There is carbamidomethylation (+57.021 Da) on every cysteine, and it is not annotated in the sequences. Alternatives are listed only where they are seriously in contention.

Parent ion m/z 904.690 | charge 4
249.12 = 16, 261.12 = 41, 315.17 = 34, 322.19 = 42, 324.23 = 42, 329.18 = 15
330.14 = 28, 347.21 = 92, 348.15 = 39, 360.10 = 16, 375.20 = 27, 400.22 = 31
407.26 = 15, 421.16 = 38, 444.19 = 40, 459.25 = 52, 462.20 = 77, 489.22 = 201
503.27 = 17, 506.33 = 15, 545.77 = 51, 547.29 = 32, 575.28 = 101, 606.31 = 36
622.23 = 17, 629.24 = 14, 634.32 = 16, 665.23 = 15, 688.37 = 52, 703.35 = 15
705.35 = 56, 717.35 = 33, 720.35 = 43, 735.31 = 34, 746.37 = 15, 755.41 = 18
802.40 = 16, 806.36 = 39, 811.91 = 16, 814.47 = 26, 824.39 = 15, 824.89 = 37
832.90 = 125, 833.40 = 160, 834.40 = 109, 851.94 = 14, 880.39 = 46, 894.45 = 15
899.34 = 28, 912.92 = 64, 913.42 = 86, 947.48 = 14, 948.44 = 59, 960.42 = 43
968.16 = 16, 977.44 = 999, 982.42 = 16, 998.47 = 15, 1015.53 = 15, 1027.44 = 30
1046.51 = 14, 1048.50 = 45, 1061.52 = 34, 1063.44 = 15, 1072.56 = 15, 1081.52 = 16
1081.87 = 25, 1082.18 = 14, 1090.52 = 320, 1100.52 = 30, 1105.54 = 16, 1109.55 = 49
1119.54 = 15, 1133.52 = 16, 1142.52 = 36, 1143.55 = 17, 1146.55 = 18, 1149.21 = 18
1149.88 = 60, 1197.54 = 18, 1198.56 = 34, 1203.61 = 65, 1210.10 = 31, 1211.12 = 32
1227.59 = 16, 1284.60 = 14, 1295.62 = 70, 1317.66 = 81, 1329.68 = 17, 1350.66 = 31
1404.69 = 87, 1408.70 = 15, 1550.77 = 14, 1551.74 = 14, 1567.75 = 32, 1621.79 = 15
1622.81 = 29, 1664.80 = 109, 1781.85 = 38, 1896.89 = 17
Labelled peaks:
internal-FT 249.12
internal-PY 261.12
internal-SNI 315.17
y2 322.19
internal-PII 324.23
internal-PYS-H2O 330.14
a4 347.21
internal-PYS 348.15
internal-DED 360.10
b4 375.20
internal-CPY 421.16
y3 459.25
internal-PYSN 462.20
y7++ 489.22
y8++ 545.77
internal-PYSNI 575.28
y4 606.31
internal-PYSNIL 688.37
y5 720.35
b15-H2O++ 802.40
y13-NH3++ 824.39
y13++ 832.90
y13++ isotope 833.40
b16-H2O++ 851.94
y6 880.39
y14++ 912.92
y14++ isotope 913.42
y15++ 948.44
y7-NH3 960.42
y7 977.44
b9 982.42
y17++ 1048.50
y8 1090.52
y29+++ 1149.21
b11 1197.54
b22-NH3++ 1198.56
y9 1203.61
y20++ 1210.10
y10 1317.66
y11 1404.69
y12 1567.75
y13 1664.80
Plausible peptides: {"AVGFTDEDFSKPIITVACPYSNILPCNFHFR": 0.99}
PTMs: only the fixed ones; Chemical formula: C165H243N41O47S2; Cleavages seen: 19 of 30; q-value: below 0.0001; Protein's organism: Nematostella vectensis; Precursor neutral mass: 3614.731 Da; Residues whose order the peaks leave open: A1-V2, G3-F4, T5-F9, S10-K11, P12-I14, T15-V16, F30-R31

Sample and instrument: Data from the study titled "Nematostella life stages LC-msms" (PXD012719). The sample was taken from Nematostella vectensis. enzyme=trypsin. Run on Q Exactive, fragmented with HCD.